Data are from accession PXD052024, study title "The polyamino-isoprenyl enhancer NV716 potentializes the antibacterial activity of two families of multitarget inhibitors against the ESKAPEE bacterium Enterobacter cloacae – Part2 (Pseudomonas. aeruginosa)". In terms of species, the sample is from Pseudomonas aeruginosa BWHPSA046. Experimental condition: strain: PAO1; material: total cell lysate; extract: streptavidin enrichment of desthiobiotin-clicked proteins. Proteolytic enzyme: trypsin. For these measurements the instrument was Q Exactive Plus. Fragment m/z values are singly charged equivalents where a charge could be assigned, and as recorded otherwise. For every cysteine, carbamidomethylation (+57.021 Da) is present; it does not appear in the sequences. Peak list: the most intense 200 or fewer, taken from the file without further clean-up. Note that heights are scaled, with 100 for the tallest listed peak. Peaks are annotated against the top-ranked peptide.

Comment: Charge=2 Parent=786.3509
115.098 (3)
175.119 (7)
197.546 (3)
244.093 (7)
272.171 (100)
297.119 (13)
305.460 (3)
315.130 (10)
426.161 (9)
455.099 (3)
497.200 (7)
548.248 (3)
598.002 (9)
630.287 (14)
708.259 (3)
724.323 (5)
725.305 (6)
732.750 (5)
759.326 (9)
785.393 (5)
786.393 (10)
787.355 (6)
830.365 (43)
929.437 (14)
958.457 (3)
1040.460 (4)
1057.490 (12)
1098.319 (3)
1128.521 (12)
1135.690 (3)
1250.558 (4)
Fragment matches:
ion	m/z
y1+	175.119
y2+	272.171
y6+	630.287
y7+	759.326
y8+	830.365
y9+	929.437
y10+	1057.490
y11+	1128.521
b3+	315.130
y10-NH3+	1040.460
b3-H2O+	297.119
b4-H2O+	426.161
b5-H2O+	497.200
b7-H2O+	724.323
b7-NH3+	725.305
internal-NE	244.093
Possible peptides:
1) EANEAQVAEGADDPR - 0.99
Modifications: none
Formula: C62H98N20O28
Theoretical neutral mass: 1570.6859 Da
Mass error: +0.8 ppm
Explained intensity: 81%
Bonds covered: 9 of 14
Observed mass: 1570.687 Da